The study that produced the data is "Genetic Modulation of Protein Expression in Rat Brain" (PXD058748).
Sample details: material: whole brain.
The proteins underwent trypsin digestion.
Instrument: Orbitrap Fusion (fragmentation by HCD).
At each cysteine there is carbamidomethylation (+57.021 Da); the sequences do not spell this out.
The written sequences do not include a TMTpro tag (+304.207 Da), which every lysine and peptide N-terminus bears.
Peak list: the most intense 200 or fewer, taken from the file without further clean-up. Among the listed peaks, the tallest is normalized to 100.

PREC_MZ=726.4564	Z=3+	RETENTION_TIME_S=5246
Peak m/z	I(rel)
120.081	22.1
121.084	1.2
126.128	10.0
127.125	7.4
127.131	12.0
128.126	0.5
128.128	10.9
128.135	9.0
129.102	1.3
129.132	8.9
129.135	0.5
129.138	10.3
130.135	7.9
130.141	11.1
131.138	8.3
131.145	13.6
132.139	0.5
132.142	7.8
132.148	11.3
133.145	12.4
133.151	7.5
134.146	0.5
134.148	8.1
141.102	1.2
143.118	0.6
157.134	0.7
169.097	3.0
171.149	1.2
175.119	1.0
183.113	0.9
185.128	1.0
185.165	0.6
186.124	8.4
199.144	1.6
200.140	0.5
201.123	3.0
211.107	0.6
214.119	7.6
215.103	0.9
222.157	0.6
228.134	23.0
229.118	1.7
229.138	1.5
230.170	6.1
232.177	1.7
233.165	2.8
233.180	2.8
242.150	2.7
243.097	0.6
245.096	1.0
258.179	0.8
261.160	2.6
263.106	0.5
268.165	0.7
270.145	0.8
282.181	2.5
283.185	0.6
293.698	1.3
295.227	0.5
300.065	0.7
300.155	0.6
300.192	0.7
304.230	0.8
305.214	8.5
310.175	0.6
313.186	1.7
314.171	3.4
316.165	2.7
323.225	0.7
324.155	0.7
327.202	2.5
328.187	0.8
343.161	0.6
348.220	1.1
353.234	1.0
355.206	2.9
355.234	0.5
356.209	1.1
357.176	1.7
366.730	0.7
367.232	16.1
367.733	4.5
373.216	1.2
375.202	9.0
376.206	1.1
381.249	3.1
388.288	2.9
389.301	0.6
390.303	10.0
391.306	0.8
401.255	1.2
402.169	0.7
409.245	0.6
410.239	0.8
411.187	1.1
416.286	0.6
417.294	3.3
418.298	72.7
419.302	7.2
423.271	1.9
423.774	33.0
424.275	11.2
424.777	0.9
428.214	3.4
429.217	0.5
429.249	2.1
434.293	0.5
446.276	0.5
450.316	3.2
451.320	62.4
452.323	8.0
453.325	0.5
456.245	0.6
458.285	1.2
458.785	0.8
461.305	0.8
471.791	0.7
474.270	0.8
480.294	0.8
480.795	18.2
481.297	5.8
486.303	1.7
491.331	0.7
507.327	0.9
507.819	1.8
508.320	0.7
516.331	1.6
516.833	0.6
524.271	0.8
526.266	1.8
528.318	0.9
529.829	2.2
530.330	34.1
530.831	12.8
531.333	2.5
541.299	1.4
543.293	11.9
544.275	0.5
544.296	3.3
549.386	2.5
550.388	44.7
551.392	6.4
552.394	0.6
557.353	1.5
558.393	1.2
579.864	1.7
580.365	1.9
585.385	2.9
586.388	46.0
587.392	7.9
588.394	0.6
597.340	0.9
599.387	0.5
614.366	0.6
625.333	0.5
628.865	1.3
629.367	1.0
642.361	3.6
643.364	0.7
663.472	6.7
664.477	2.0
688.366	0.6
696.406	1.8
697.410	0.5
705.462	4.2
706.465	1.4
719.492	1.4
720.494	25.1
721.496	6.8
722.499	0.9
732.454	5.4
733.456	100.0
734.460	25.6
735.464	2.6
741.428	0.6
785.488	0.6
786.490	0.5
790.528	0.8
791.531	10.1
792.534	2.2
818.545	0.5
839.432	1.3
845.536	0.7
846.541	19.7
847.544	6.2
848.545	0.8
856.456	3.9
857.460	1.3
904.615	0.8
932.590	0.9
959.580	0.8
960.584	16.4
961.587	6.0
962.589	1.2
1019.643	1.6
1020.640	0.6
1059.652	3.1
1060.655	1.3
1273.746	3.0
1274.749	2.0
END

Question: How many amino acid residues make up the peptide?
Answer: A total of 15 residues.

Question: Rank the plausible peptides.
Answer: IPAFLNVVDIAGLVK, firm, 99%

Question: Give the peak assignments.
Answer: 120.081 -> imm(F), 121.084 -> imm(F) iso1, 126.128 -> reporter ion, 127.125 -> reporter ion, 127.131 -> reporter ion, 128.126 -> reporter ion, 128.128 -> reporter ion, 128.135 -> reporter ion, 129.132 -> reporter ion, 129.135 -> reporter ion, 129.138 -> reporter ion, 130.135 -> reporter ion, 130.141 -> reporter ion, 131.138 -> reporter ion, 131.145 -> reporter ion, 132.139 -> reporter ion, 132.142 -> reporter ion, 132.148 -> reporter ion, 133.145 -> reporter ion, 133.151 -> reporter ion, 134.146 -> reporter ion, 134.148 -> reporter ion, 141.102 -> internal PA-28, 157.134 -> internal IA-28, 169.097 -> internal PA, 171.149 -> internal VV-28, 185.128 -> internal IA, 186.124 -> internal NV-28, 199.144 -> internal VV, 200.140 -> internal LN-28, 201.123 -> internal DI-28, 214.119 -> internal NV, 215.103 -> internal VD, 228.134 -> internal LN, 229.118 -> internal DI, 229.138 -> internal LN iso1, 233.165 -> internal FL-28, 242.150 -> internal IAG, 261.160 -> internal FL, 300.155 -> internal DIA, 305.214 -> intact tag, 313.186 -> internal NVV, 314.171 -> internal VVD, 316.165 -> internal PAF, 327.202 -> internal LNV, 328.187 -> internal VDI, 355.234 -> internal IAGL, 357.176 -> internal DIAG, 375.202 -> internal FLN, 376.206 -> internal FLN iso1, 390.303 -> a(1), 391.306 -> a(1) iso1, 418.298 -> b(1), 419.302 -> b(1) iso1, 428.214 -> internal NVVD, 429.217 -> internal NVVD iso1, 429.249 -> internal PAFL, 434.293 -> y(1)-17, 451.320 -> y(1), 452.323 -> y(1) iso1, 453.325 -> y(1) iso2, 474.270 -> internal FLNV, 531.333 -> y(12)^3+, 543.293 -> internal PAFLN, 544.296 -> internal PAFLN iso1, 550.388 -> y(2), 551.392 -> y(2) iso1, 552.394 -> y(2) iso2, 558.393 -> a(3), 586.388 -> b(3), 587.392 -> b(3) iso1, 588.394 -> b(3) iso2, 642.361 -> internal PAFLNV, 643.364 -> internal PAFLNV iso1, 663.472 -> y(3), 664.477 -> y(3) iso1, 705.462 -> a(4), 706.465 -> a(4) iso1, 720.494 -> y(4), 721.496 -> y(4) iso1, 722.499 -> y(4) iso2, 733.456 -> b(4), 734.460 -> b(4) iso1, 735.464 -> b(4) iso2, 791.531 -> y(5), 792.534 -> y(5) iso1, 818.545 -> a(5), 846.541 -> b(5), 847.544 -> b(5) iso1, 848.545 -> b(5) iso2, 904.615 -> y(6), 932.590 -> a(6), 960.584 -> b(6), 961.587 -> b(6) iso1, 962.589 -> b(6) iso2, 1019.643 -> y(7), 1020.640 -> y(7) iso1, 1059.652 -> b(7), 1060.655 -> b(7) iso1, 1273.746 -> b(9), 1274.749 -> b(9) iso1